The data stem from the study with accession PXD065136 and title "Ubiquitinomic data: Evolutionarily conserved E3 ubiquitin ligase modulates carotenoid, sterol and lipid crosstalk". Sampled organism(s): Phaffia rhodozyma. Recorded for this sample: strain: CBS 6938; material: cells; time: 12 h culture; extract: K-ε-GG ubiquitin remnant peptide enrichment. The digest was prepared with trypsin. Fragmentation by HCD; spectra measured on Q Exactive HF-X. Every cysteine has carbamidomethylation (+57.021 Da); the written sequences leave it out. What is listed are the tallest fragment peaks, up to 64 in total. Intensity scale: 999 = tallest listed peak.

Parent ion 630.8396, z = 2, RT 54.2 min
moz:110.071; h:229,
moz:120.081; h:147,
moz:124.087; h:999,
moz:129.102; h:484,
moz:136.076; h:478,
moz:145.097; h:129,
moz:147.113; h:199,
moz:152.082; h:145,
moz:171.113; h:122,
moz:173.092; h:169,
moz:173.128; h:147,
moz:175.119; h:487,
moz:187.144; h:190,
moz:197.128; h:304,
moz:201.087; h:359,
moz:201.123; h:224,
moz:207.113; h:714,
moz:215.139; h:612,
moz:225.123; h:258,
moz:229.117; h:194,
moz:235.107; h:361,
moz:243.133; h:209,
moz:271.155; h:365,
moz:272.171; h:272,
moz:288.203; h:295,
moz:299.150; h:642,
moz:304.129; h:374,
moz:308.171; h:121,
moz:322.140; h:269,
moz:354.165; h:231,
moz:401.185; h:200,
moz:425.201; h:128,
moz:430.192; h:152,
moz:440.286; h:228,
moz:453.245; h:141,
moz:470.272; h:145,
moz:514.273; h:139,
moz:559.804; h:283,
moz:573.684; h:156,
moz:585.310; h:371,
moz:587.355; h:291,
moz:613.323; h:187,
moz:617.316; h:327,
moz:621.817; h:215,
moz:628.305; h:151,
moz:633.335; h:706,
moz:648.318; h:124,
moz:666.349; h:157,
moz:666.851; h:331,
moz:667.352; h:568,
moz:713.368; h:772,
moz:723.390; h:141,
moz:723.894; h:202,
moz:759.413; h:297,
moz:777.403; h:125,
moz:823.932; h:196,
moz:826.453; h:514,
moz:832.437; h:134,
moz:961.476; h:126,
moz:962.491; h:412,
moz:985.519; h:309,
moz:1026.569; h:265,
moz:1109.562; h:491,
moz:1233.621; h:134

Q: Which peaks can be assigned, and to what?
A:
175.119 → y1
272.171 → y2
514.273 → y4
585.310 → y5
713.368 → y6
826.453 → y7
470.272 → y8++
1026.569 → y9
235.107 → b2
322.140 → b3
304.129 → b3-H2O
207.113 → a2
136.076 → Imm-Y

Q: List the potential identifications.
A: AYSLLQANQPR, firm